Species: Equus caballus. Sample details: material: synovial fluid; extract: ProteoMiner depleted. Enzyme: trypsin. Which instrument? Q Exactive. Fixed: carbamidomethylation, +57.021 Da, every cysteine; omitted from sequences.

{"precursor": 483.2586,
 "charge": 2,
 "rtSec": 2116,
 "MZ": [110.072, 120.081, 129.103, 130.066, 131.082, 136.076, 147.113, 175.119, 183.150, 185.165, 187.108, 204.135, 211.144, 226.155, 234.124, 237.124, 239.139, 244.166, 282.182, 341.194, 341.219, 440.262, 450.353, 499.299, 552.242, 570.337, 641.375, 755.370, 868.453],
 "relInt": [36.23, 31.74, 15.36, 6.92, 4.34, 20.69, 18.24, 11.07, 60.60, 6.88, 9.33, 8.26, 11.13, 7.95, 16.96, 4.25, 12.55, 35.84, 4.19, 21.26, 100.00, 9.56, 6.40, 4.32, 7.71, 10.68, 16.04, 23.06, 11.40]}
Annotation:
m/z 147.113: y1
m/z 204.135: y2
m/z 341.194: y3
m/z 440.262: y4
m/z 755.370: y7
m/z 868.453: y8
m/z 211.144: b2
m/z 282.182: b3
m/z 129.103: y1-H2O
m/z 187.108: y2-NH3
m/z 183.150: a2
m/z 110.072: H immonium
Possible sequences:
1) PLAEDVHGK (0.99)
Modified residues: none; Molecular formula: C42H68N12O14; Calculated monoisotopic mass: 964.4978 Da; Precursor mass error: +5.0 ppm; Backbone bonds with an ion: 7 of 8; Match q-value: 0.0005; Taxon: Equus caballus; Peptide ends: one end was not made by the enzyme; Stretches of unproven order: E4-D5